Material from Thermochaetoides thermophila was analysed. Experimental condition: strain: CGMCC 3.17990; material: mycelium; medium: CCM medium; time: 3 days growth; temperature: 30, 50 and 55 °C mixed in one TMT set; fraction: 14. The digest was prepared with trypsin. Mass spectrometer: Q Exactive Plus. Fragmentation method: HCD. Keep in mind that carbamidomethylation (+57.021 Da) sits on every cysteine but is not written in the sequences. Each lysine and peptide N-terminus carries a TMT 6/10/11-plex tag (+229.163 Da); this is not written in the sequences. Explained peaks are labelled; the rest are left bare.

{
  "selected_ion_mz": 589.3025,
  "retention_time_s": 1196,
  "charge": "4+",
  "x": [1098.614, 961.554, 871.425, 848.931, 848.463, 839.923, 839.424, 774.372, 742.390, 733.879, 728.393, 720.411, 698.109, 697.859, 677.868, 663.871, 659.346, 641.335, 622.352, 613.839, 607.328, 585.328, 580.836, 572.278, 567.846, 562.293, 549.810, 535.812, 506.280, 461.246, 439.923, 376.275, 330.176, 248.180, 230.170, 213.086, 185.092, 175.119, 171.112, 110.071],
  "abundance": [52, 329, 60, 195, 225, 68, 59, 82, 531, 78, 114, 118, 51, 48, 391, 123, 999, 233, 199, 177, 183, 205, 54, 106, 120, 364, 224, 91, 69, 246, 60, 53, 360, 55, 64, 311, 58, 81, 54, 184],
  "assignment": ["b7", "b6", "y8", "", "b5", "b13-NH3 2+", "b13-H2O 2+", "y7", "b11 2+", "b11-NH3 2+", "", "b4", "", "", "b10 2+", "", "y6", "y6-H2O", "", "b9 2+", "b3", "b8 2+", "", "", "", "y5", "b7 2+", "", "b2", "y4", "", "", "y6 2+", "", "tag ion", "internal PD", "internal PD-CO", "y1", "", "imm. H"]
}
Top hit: FETLQLHAGQEPDPTTNAR (99%)
Formula: C99[13C]4H161N28[15N]O34 | Theoretical neutral mass: 2353.1865 Da | Precursor error: -2.4 ppm | From protein: O-acetylhomoserine aminocarboxypropyltransferase (CTHT_0008580, G0S034) | Protein positions: 8-26 | Order taken from the database: F1-E2, T16-A18